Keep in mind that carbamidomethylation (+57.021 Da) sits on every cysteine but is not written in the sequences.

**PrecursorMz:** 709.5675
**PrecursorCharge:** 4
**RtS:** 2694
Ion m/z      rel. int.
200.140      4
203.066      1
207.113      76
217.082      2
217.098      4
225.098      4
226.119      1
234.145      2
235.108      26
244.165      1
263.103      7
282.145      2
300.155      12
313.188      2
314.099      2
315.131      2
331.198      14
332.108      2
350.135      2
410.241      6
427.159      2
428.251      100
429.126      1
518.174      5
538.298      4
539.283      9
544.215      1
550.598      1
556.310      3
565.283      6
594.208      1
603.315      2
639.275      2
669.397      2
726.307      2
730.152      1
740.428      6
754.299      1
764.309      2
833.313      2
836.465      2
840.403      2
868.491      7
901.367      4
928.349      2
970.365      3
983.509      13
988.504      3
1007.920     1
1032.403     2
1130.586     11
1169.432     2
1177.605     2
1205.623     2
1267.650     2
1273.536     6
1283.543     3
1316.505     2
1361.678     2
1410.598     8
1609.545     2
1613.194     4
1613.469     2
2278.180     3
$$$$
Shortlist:
* AYFDSEDAVHSSDGSHFDQAIQPPSK - 0.90
Mods: none
Precursor mass error: -0.4 ppm
Matched intensity: 76%
From protein: NSFL1 cofactor p47 (G4VAK6)
Protein positions: 37-62
Protein's organism: Schistosoma mansoni
Precursor neutral mass: 2834.241 Da
Residues whose order the peaks leave open: A1-Y2, F3-S15, S25-K26
Fragment annotation:
- int(DS), 203.066
- a2, 207.113
- int(SE), 217.082
- b2-H2O, 217.098
- int(HS), 225.098
- int(QP), 226.119
- y2, 234.145
- b2, 235.108
- int(FD), 263.103
- int(PPS), 282.145
- y3-H2O, 313.188
- int(DSE-H2O), 314.099
- int(DQA), 315.131
- y3, 331.198
- int(DSE), 332.108
- int(FDS), 350.135
- y4-H2O, 410.241
- int(HSSD), 427.159
- y4, 428.251
- y5-H2O, 538.298
- y5-NH3, 539.283
- y5, 556.310
- y6, 669.397
- y7, 740.428
- y8, 868.491
- y9, 983.509
- y10, 1130.586
- y11, 1267.650

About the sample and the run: The biological source of the sample is Schistosoma mansoni. The sample: material: esophageal fragment; time: adult, 45 days after mouse infection. Peptides were produced with trypsin as the protease.